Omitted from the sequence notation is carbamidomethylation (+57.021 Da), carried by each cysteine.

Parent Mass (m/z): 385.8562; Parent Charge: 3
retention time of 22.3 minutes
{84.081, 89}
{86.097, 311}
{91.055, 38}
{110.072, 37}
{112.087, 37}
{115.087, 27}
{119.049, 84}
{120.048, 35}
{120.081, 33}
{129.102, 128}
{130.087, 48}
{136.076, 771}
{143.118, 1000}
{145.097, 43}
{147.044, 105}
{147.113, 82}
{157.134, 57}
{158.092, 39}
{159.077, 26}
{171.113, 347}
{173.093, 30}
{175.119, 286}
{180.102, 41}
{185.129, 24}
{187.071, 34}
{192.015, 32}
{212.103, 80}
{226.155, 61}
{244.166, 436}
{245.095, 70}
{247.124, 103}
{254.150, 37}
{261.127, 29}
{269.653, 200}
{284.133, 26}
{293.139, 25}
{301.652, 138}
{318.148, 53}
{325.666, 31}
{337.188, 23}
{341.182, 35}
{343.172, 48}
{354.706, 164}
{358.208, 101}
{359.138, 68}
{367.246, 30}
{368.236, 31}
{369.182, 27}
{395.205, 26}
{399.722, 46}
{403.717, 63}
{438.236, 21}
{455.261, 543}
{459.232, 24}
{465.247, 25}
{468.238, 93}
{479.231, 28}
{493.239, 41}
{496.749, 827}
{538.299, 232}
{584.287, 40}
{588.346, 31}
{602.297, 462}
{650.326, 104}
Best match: YGERPGGYTR
Confidence in the match: 99%
Chemical formula: C50H74N16O16; Calculated monoisotopic mass: 1154.5469 Da; Error: -0.1 ppm; Bonds covered: 5 of 9; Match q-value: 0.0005; Source protein: Large ribosomal subunit protein bL17c (Esi_0063_0061, D7G590); Location: 152-161; Measured neutral mass: 1154.547 Da; Order taken from the database: P5-T9
Fragment ions:
{84.081, 89} none
{86.097, 311} none
{91.055, 38} none
{110.072, 37} none
{112.087, 37} R-NH3 immonium
{115.087, 27} none
{119.049, 84} none
{120.048, 35} none
{120.081, 33} none
{129.102, 128} none
{130.087, 48} none
{136.076, 771} Y immonium
{143.118, 1000} none
{145.097, 43} none
{147.044, 105} none
{147.113, 82} none
{157.134, 57} none
{158.092, 39} y1-NH3
{159.077, 26} none
{171.113, 347} none
{173.093, 30} none
{175.119, 286} y1
{180.102, 41} none
{185.129, 24} none
{187.071, 34} none
{192.015, 32} none
{212.103, 80} internal-PGG
{226.155, 61} none
{244.166, 436} none
{245.095, 70} none
{247.124, 103} none
{254.150, 37} none
{261.127, 29} none
{269.653, 200} none
{284.133, 26} none
{293.139, 25} none
{301.652, 138} none
{318.148, 53} none
{325.666, 31} y6++
{337.188, 23} none
{341.182, 35} none
{343.172, 48} internal-GER
{354.706, 164} none
{358.208, 101} none
{359.138, 68} none
{367.246, 30} none
{368.236, 31} none
{369.182, 27} none
{395.205, 26} y7-NH3++
{399.722, 46} none
{403.717, 63} y7++
{438.236, 21} none
{455.261, 543} none
{459.232, 24} y8-H2O++
{465.247, 25} none
{468.238, 93} y8++
{479.231, 28} none
{493.239, 41} none
{496.749, 827} y9++
{538.299, 232} none
{584.287, 40} none
{588.346, 31} none
{602.297, 462} none
{650.326, 104} y6

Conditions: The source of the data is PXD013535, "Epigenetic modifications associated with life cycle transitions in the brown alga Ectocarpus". Taxon: Ectocarpus siliculosus. Proteins were proteolysed with trypsin. MS2 spectra: HCD, acquired on Q Exactive HF-X.